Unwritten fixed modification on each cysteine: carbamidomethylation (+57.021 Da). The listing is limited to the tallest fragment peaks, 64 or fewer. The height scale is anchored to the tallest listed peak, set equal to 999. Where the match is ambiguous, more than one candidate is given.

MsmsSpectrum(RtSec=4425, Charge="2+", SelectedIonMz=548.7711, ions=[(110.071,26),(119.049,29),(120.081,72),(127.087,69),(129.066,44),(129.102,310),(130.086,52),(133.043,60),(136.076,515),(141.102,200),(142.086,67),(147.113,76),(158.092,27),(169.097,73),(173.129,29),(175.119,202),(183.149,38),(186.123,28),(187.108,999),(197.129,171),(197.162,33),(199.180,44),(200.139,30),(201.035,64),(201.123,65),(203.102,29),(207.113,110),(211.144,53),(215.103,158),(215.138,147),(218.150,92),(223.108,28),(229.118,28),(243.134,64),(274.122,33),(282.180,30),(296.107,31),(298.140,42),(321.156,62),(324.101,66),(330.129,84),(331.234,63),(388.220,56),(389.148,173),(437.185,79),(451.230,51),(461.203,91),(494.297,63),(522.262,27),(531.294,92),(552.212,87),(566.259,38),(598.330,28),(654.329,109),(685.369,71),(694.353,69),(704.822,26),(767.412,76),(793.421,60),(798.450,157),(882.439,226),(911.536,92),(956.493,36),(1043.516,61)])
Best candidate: DVDLCYIAK (99%)
Elemental formula: C48H77N11O16S
Calculated mass: 1095.5270 Da
Mass error: +0.5 ppm
Intensity explained: 56%
Backbone bonds with an ion: 7 of 8
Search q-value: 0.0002
Measured neutral mass: 1095.528 Da
Residues whose order the peaks leave open: D1-V2
Fragment matches:
147.113: y1
218.150: y2
331.234: y3
494.297: y4
654.329: y5
767.412: y6
882.439: y7
215.103: b2
330.129: b3
129.102: y1-H2O
130.086: y1-NH3
200.139: y2-H2O
201.123: y2-NH3
187.108: a2
229.118: internal DL
274.122: internal LC
296.107: internal CY-CO
324.101: internal CY
389.148: internal DLC
437.185: internal LCY
552.212: internal DLCY
133.043: imm. C(cam)
136.076: imm. Y

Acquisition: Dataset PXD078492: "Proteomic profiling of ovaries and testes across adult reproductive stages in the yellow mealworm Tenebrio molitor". Organism of origin: Tenebrio molitor. Recorded for this sample: material: ovary; time: 1 days post-eclosion. Enzymatic digestion was performed using trypsin. Tandem mass spectra were obtained on Q Exactive HF by means of HCD fragmentation.